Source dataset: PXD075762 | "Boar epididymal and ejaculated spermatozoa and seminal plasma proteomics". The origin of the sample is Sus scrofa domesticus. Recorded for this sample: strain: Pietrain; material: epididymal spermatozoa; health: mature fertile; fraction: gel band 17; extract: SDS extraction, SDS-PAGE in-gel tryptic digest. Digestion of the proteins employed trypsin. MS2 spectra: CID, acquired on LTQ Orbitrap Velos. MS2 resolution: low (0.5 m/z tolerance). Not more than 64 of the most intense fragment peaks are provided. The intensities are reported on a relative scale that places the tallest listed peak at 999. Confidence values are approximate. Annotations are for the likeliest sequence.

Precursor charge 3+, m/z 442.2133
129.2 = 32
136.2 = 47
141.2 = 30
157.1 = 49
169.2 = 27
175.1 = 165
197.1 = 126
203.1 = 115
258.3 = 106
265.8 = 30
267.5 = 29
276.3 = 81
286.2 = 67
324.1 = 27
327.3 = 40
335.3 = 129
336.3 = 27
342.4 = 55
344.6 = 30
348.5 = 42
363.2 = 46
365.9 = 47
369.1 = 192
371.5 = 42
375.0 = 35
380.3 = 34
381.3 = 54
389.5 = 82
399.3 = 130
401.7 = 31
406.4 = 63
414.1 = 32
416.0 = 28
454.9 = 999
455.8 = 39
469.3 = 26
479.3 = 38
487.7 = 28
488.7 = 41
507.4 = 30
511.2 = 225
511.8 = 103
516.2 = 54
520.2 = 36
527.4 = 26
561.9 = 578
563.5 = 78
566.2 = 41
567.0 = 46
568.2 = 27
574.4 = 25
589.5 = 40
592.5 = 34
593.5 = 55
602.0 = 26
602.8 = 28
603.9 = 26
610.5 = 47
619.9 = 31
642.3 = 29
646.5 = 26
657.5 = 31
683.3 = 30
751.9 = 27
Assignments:
136.2 imm Y
175.1 a2
203.1 b2
276.3 y2
335.3 y8-H2O+++
369.1 y9-H2O+++
399.3 b4-H2O
454.9 y7++
511.2 y8++
520.2 y4
561.9 y9++
642.3 b6
683.3 y5
Proposed peptides:
1. DSTIPKYDEEK (firm)
Modifications: none | Formula: C57H89N13O23 | Calculated monoisotopic mass: 1323.6194 Da | Precursor error: -1.0 ppm | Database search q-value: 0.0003 | Precursor neutral mass: 1323.618 Da | Residues the ladder does not order: D1-S2, P5-K6, D8-E9, E10-K11